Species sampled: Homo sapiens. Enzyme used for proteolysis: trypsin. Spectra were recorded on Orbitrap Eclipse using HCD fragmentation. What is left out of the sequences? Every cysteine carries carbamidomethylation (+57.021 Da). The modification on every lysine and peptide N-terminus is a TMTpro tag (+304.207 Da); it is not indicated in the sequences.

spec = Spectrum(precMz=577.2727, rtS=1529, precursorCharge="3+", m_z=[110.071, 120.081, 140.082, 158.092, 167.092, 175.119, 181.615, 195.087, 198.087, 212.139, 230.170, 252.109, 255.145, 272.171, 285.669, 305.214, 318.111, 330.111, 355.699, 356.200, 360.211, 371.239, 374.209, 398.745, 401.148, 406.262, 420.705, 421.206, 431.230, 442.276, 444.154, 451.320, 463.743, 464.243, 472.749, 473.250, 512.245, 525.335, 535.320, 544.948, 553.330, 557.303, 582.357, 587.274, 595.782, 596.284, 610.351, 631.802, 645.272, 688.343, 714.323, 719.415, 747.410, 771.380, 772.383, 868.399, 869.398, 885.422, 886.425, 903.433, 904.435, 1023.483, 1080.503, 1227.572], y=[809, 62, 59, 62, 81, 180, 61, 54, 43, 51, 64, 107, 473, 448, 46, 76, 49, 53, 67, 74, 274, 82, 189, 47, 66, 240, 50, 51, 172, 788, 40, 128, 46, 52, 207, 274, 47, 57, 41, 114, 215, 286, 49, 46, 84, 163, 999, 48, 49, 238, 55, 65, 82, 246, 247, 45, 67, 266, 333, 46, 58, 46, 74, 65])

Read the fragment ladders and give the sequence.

Precursor m/z 577.2727 at 3+ works out to 1728.796 Da neutral mass.

y fragments, read from the C-terminus, starting with one water and one proton (19.018):
y1 175.119: +156.101 = R
y2 272.171: +97.052 = P
y3 371.239: +99.068 = V
y4 442.276: +71.037 = A
y5 557.303: +115.027 = D
y6 688.343: +131.040 = M
Mass difference, last y ion to MH+: 1041.46 = a gap of unknown composition

With a proton (1.007) as the starting point, the b ladder from the N-terminus reads:
b1 406.262: +405.255 = T with the terminal +304.21
b2 553.330: +147.068 = F
b3 610.351: +57.021 = G
b4 747.410: +137.059 = H

b 747.410 plus y 688.343 differs from the neutral mass plus two protons by 295.06 = a gap of unknown composition

That gives TFGH(295.06 Da)MDAVPR; these steps do not settle the rest.

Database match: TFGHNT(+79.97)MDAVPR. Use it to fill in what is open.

295.06: NT(+79.97), 295.057 by calculation
Peptide mass: 1728.798 Da (calculated).

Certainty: 0.99
Fragment annotation:
110.071,imm H
120.081,imm F
158.092,y1-NH3
167.092,internal GH-CO
175.119,y1
195.087,internal GH
252.109,internal HN
255.145,y2-NH3
272.171,y2
305.214,intact tag
318.111,internal MDA
371.239,y3
374.209,b4^2+
406.262,b1
431.230,b5^2+
442.276,y4
472.749,b6-H3PO4^2+
525.335,a2
535.320,b2-H2O
553.330,b2
557.303,y5
582.357,a3
595.782,b8-H3PO4^2+
610.351,b3
688.343,y6
719.415,a4
747.410,b4
771.380,y7-H3PO4
772.383,y7-H3PO4 iso1
885.422,y8-H3PO4